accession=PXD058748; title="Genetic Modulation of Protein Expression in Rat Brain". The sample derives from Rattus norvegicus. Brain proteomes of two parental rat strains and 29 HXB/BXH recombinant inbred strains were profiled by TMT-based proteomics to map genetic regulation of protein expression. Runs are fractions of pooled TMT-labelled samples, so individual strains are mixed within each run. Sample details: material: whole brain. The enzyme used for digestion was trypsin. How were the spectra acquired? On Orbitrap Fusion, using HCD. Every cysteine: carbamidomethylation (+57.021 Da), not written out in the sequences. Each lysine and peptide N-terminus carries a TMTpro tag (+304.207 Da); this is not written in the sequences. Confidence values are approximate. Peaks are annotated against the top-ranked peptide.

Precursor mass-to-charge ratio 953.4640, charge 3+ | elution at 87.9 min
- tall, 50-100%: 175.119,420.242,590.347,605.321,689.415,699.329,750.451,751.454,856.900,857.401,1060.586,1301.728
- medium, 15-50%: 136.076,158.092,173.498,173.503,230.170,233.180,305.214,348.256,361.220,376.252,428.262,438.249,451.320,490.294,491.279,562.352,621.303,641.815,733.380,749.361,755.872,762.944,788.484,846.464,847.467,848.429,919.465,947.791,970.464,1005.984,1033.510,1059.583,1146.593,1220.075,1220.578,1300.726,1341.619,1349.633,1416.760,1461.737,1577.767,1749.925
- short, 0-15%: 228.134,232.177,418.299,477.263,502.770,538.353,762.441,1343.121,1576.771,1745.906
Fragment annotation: 175.119 [y1] | 361.220 [y3] | 621.303 [y5] | 749.361 [y6] | 848.429 [y7] | 919.465 [y8] | 1033.510 [y9] | 1146.593 [y10] | 1461.737 [y13] | 1576.771 [y14] | 1220.075 [y21++] | 420.242 [b1] | 491.279 [b2] | 438.249 [b5++] | 502.770 [b6++] | 641.815 [b8++] | 699.329 [b9++] | 755.872 [b10++] | 856.900 [b12++] | 970.464 [b14++] | 1005.984 [b15++] | 158.092 [y1-NH3] | 947.791 [precursor-NH3+++] | 136.076 [Y immonium] | 305.214 [tag ion] | 857.401 [b12++ isotope] | 1220.578 [y21++ isotope] | 1577.767 [y14 isotope]
Assignment: DALRDEYDDLSDLNAVQMESVR
Estimated confidence: firm
Calculated mass: 2857.3725 Da
Bond coverage: 15 of 21
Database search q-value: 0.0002
Protein's organism: Rattus norvegicus